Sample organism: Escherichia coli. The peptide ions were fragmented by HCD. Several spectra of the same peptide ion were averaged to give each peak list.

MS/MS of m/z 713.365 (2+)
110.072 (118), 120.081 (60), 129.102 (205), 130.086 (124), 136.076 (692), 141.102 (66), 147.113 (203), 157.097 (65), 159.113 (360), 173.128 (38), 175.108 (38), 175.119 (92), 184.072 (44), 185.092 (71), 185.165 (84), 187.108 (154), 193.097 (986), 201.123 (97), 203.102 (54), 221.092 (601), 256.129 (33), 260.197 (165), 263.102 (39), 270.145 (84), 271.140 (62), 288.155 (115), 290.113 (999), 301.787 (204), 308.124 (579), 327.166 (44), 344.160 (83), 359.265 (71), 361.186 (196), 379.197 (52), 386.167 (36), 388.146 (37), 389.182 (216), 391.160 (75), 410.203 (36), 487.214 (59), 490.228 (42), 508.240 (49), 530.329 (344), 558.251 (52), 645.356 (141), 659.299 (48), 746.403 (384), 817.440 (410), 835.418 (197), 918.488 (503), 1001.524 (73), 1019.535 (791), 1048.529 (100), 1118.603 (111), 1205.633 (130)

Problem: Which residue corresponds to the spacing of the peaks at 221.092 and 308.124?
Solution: The spacing comes out at 87.032. That corresponds to serine (S), residue mass 87.032.

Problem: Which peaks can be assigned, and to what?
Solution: {"129.102": "y1-H2O", "130.086": "y1-NH3", "136.076": "Imm-Y", "147.113": "y1", "159.113": "int(SV-CO)", "173.128": "int(VT-CO)", "175.108": "int(TT-CO)", "185.092": "int(TT-H2O)", "187.108": "int(SV)", "193.097": "a2", "201.123": "int(VT)", "203.102": "int(TT)", "221.092": "b2", "260.197": "y2", "270.145": "int(SVT-H2O)", "271.140": "int(GNV)", "288.155": "int(SVT)", "290.113": "b3-H2O", "308.124": "b3", "359.265": "y3", "386.167": "int(DGNV)", "388.146": "int(TDGN)", "389.182": "b4-H2O", "490.228": "b5-H2O", "508.240": "b5", "530.329": "y5", "645.356": "y6", "746.403": "y7", "817.440": "y8", "918.488": "y9", "1001.524": "y10-H2O", "1019.535": "y10", "1118.603": "y11", "1205.633": "y12"}

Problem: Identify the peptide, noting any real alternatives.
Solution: GYSVTTATDGNVLK, 99%

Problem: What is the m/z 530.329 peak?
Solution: m/z 530.329 represents y5, namely the last 5 residues (GNVLK), charge 1+.

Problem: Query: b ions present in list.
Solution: b2, b3 and b5.

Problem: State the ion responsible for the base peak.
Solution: The peak at m/z 290.113 belongs to b3-H2O, i.e. the first 3 residues (GYS), charge 1+ after loss of water.